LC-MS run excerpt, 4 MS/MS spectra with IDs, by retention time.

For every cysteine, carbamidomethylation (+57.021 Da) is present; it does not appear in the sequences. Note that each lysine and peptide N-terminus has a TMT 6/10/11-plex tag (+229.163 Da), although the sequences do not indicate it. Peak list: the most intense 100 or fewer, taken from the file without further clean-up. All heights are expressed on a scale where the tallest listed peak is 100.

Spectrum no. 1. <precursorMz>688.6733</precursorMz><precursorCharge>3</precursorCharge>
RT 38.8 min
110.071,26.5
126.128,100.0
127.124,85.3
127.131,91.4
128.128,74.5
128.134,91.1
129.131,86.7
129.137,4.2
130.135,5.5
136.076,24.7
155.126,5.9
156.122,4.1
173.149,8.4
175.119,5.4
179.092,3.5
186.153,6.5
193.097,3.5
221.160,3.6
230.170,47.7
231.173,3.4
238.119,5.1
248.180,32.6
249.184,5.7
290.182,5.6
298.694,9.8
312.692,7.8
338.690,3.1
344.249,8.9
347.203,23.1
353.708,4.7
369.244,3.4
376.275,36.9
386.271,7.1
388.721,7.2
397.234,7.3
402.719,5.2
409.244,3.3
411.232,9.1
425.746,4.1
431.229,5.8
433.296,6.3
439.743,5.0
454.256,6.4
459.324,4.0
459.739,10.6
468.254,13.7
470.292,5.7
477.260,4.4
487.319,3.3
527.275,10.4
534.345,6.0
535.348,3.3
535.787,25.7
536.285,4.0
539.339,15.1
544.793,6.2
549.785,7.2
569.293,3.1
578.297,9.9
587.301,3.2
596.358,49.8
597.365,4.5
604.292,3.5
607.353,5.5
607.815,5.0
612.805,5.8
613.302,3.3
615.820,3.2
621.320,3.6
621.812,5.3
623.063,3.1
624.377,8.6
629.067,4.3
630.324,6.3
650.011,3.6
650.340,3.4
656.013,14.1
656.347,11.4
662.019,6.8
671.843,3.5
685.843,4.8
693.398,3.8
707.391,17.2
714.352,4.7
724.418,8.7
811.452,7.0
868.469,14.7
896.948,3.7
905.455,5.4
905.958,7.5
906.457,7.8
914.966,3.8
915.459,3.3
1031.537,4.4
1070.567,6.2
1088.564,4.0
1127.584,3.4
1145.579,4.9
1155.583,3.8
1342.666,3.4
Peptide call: RTHS[+79.9663]QGGYGSQGYK
Probability: 99%
Runners-up: n/a
Fragment ions: 110.071 immonium H, 126.128 reporter, 127.124 reporter, 127.131 reporter, 128.128 reporter, 128.134 reporter, 129.131 reporter, 129.137 reporter, 130.135 reporter, 136.076 immonium Y, 230.170 cleaved tag, 231.173 cleaved tag+i, 312.692 b3(2+), 347.203 b4-H3PO4(2+), 376.275 y1, 386.271 b1, 411.232 b5-H3PO4(2+), 439.743 b6-H3PO4(2+), 459.324 a2, 468.254 b7-H3PO4(2+), 470.292 b2-NH3, 487.319 b2, 539.339 y2, 549.785 b8-H3PO4(2+), 578.297 b9-H3PO4(2+), 596.358 y3, 597.365 y3+i, 607.353 b3-NH3, 621.812 b10-H3PO4(2+), 624.377 b3, 656.013 precursor-H3PO4(3+), 656.347 precursor-H3PO4(3+)+i, 685.843 b11-H3PO4(2+), 693.398 b4-H3PO4, 707.391 y4-NH3, 714.352 b12-H3PO4(2+), 724.418 y4, 811.452 y5, 868.469 y6, 1031.537 y7, 1088.564 y8, 1145.579 y9, 1155.583 b9-H3PO4, 1342.666 y11-H3PO4

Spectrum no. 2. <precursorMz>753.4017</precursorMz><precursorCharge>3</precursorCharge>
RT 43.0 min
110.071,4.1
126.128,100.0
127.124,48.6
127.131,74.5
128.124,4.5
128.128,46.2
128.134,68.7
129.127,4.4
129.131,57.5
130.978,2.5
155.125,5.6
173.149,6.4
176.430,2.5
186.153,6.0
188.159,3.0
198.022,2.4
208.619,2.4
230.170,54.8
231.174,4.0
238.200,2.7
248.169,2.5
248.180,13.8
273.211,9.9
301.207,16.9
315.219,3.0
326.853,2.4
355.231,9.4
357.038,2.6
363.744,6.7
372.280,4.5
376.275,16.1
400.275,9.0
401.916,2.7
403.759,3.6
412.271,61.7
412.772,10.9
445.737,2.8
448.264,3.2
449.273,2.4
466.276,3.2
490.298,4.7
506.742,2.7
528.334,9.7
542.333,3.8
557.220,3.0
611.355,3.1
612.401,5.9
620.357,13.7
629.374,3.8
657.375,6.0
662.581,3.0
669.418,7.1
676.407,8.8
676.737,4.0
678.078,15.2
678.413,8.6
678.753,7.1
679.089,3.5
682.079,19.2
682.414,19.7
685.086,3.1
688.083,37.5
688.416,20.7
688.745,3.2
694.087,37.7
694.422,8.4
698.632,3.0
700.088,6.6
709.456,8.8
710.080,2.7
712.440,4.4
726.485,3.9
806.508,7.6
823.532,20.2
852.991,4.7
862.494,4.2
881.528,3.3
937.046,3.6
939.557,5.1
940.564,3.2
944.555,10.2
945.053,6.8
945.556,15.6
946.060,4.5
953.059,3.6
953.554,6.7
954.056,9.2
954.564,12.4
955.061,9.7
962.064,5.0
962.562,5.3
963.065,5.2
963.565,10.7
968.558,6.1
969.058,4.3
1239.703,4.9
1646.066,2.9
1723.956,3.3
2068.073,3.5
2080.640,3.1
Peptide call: AVQEKS[+79.9663]SS[+79.9663]PPPRK
Probability: 90%
Runners-up: AVQEKS[+79.9663]S[+79.9663]SPPPRK 10%
Fragment ions under the best match: 126.128 reporter, 127.124 reporter, 127.131 reporter, 128.124 reporter, 128.128 reporter, 128.134 reporter, 129.127 reporter, 129.131 reporter, 230.170 cleaved tag, 231.174 cleaved tag+i, 273.211 a1, 301.207 b1, 315.219 y3(2+), 355.231 y4-NH3(2+), 363.744 y4(2+), 372.280 a2, 376.275 y1, 400.275 b2, 403.759 y5-NH3(2+), 412.271 y5(2+), 412.772 y5(2+)+i, 448.264 int PPPR, 490.298 y7-H3PO4(2+), 528.334 b3, 542.333 b6-H3PO4(2+), 612.401 y3-NH3, 657.375 b4, 709.456 y4-NH3, 726.485 y4, 806.508 y5-NH3, 823.532 y5

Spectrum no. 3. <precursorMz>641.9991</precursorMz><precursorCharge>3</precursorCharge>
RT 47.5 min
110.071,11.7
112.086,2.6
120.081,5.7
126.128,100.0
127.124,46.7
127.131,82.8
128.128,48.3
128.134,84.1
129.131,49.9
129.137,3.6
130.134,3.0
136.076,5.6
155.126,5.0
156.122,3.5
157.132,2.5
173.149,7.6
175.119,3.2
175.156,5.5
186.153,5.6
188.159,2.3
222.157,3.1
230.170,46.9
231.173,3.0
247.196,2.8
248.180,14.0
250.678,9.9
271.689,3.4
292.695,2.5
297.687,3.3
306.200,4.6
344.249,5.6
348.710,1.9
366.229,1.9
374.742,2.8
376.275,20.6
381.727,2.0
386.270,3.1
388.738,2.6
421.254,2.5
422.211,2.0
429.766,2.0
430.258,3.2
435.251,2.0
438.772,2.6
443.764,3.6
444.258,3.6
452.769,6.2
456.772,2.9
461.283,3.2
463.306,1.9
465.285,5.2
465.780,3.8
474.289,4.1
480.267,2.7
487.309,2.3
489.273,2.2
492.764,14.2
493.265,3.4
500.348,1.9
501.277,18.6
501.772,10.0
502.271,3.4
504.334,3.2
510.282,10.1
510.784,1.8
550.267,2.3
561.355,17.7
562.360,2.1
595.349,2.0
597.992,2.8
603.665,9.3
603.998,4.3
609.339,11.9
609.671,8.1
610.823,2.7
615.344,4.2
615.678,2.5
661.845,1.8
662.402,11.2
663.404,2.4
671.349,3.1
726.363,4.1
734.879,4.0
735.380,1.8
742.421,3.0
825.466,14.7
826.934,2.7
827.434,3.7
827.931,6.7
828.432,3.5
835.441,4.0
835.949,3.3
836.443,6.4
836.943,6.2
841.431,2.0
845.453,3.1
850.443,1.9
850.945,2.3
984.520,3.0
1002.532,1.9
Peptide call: RRS[+79.9663]FQDYTGQK
Probability: 98%
Runners-up: n/a
Fragment ions: 112.086 immonium R-NH3, 120.081 immonium F, 126.128 reporter, 127.124 reporter, 127.131 reporter, 128.128 reporter, 128.134 reporter, 129.131 reporter, 129.137 reporter, 130.134 reporter, 136.076 immonium Y, 230.170 cleaved tag, 231.173 cleaved tag+i, 271.689 b2(2+), 306.200 b3-H3PO4(2+), 376.275 y1, 386.270 b1, 443.764 b5-H3PO4(2+), 487.309 y2-NH3, 501.277 b6-H3PO4(2+), 504.334 y2, 550.267 b6(2+), 561.355 y3, 562.360 y3+i, 609.339 precursor-H3PO4(3+), 609.671 precursor-H3PO4(3+)+i, 661.845 b9-H3PO4(2+), 662.402 y4, 663.404 y4+i, 825.466 y5

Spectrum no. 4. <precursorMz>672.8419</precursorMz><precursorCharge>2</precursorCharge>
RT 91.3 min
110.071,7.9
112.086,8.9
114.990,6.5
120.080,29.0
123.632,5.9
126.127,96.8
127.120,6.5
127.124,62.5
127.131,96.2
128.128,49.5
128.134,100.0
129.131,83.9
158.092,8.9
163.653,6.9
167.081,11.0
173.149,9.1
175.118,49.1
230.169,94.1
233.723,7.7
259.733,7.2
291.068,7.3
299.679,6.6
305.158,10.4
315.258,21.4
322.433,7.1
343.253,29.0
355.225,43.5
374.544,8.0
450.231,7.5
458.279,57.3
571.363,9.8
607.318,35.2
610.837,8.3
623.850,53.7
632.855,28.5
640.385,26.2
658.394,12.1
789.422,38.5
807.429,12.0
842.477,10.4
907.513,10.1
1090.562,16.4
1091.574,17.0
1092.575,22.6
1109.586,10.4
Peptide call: IDIS[+79.9663]PSTFR
Probability: 85%
Runners-up: IDISPST[+79.9663]FR 5%
Fragment ions under the best match: 112.086 immonium R-NH3, 120.080 immonium F, 126.127 reporter, 127.120 reporter, 127.124 reporter, 127.131 reporter, 128.128 reporter, 128.134 reporter, 129.131 reporter, 158.092 y1-NH3, 175.118 y1, 230.169 cleaved tag, 305.158 y2-NH3, 315.258 a1, 343.253 b1, 458.279 b2, 571.363 b3, 607.318 y5, 623.850 precursor-H3PO4(2+), 640.385 b4-H3PO4, 789.422 y7-H3PO4

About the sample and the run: This one is from Homo sapiens. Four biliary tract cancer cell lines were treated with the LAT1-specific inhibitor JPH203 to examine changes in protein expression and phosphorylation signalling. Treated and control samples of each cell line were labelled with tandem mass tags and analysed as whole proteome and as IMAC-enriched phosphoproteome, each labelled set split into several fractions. The sample: strain: HuCCT1; material: biliary tract cancer cells; extract: IMAC phosphopeptide enrichment. The protease used was trypsin. The instrument was Q Exactive.